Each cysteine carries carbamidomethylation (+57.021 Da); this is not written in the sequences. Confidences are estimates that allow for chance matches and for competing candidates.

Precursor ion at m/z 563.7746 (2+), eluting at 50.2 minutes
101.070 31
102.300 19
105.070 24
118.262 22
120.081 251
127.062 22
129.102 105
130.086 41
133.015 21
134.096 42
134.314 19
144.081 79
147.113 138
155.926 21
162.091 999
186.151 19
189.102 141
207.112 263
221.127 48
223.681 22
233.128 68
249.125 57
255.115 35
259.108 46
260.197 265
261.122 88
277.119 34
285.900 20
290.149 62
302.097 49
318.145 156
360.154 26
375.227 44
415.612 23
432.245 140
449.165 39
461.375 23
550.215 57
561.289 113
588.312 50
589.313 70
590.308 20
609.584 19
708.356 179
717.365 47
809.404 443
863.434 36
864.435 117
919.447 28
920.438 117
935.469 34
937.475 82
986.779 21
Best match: (ac)-FQTFEGDLK
Certainty: confident
Modifications: acetylation on the N-terminus
Formula: C52H75N11O17
Error: +0.4 ppm
Observed mass: 1125.535 Da
Stretches of unproven order: F1-Q2
Matched peaks:
m/z 101.070: imm. Q
m/z 120.081: imm. F
m/z 129.102: y1-H2O
m/z 130.086: y1-NH3
m/z 147.113: y1
m/z 162.091: a1
m/z 221.127: TF-CO internal
m/z 249.125: TF internal
m/z 259.108: FE-H2O internal
m/z 260.197: y2
m/z 277.119: FE internal
m/z 290.149: a2
m/z 302.097: EGD internal
m/z 318.145: b2
m/z 375.227: y3
m/z 432.245: y4
m/z 449.165: FEGD internal
m/z 561.289: y5
m/z 708.356: y6
m/z 809.404: y7
m/z 919.447: y8-H2O
m/z 920.438: y8-NH3

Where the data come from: The sample material stems from Homo sapiens. The enzyme used for digestion was trypsin. Fragmentation by HCD.